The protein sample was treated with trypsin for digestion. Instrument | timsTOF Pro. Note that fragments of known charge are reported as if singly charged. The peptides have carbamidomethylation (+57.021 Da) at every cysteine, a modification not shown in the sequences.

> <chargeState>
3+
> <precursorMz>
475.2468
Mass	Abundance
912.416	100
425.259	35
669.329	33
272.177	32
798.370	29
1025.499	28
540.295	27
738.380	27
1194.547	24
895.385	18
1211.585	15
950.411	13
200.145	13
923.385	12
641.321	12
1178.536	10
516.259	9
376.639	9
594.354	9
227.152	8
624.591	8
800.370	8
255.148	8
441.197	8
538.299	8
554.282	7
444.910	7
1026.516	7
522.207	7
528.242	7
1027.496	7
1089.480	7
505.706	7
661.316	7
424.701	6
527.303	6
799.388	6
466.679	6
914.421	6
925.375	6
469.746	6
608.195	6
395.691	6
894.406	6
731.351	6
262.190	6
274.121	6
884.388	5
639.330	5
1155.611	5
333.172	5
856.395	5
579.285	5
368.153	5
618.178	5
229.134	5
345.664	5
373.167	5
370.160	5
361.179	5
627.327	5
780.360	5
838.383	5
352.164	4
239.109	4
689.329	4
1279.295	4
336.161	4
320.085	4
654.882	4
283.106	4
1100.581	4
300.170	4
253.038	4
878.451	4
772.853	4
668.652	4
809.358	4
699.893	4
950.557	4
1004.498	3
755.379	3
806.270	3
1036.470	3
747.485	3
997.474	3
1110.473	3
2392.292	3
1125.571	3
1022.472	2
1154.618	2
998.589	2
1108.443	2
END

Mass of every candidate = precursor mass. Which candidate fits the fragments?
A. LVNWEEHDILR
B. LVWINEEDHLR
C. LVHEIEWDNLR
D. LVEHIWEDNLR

Select B (LVWINEEDHLR).

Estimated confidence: very strong
Assignments:
* 272.177 = internal WI-CO
* 300.170 = internal WI
* 425.259 = y3
* 540.295 = y4
* 669.329 = y5
* 738.380 = b6-NH3
* 780.360 = y6-H2O
* 798.370 = y6
* 894.406 = y7-H2O
* 895.385 = y7-NH3
* 912.416 = y7
* 1025.499 = y8
* 1194.547 = y9-NH3
* 1211.585 = y9